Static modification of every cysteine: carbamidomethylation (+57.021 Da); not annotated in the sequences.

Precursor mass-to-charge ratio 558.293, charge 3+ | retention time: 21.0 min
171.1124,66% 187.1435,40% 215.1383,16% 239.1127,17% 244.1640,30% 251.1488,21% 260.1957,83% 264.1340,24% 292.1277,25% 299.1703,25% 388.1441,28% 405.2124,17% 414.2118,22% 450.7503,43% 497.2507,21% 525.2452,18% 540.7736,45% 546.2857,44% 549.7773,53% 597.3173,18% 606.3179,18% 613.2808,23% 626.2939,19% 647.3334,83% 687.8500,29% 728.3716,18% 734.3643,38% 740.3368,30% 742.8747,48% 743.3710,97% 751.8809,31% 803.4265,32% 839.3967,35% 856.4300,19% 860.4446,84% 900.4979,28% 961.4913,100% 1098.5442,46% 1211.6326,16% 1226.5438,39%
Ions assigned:
m/z 260.20: y2
m/z 546.29: y5
m/z 647.33: y6
m/z 803.43: y8
m/z 860.44: y9
m/z 961.49: y10
m/z 1098.54: y11
m/z 549.78: y11²⁺
m/z 1211.63: y12
m/z 606.32: y12²⁺
m/z 687.85: y13²⁺
m/z 751.88: y14²⁺
m/z 171.11: b2
m/z 299.17: b3
m/z 540.77: y11-H2O²⁺
m/z 597.32: y12-H2O²⁺
m/z 742.87: y14-H2O²⁺
m/z 743.37: y14-NH3²⁺
m/z 239.11: internal-HT
m/z 251.15: internal-LH
m/z 264.13: internal-QY-CO
m/z 292.13: internal-QY
m/z 388.14: internal-TGND
m/z 405.21: internal-IQY
m/z 414.21: internal-YLH
Rank 1: GIQYLHTGGVTGNDIK
Assignment confidence: 99%
Chemical formula: C73H117N21O24; Calculated monoisotopic mass: 1671.8580 Da; Explained intensity: 72%; Backbone bonds with an ion: 10 of 15; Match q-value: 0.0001

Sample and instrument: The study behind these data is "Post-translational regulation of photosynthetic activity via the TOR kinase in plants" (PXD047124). Source species: Nicotiana benthamiana. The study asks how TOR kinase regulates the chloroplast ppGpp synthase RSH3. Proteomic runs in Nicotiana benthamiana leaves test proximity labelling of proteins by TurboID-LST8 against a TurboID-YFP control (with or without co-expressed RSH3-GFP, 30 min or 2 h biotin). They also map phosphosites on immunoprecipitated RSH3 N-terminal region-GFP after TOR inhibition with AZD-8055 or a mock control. Recorded for this sample: material: leaf; treatment: biotin labelling; extract: streptavidin enrichment of biotinylated proteins. Proteolysis was carried out with trypsin. Instrument and fragmentation method: Q Exactive, HCD.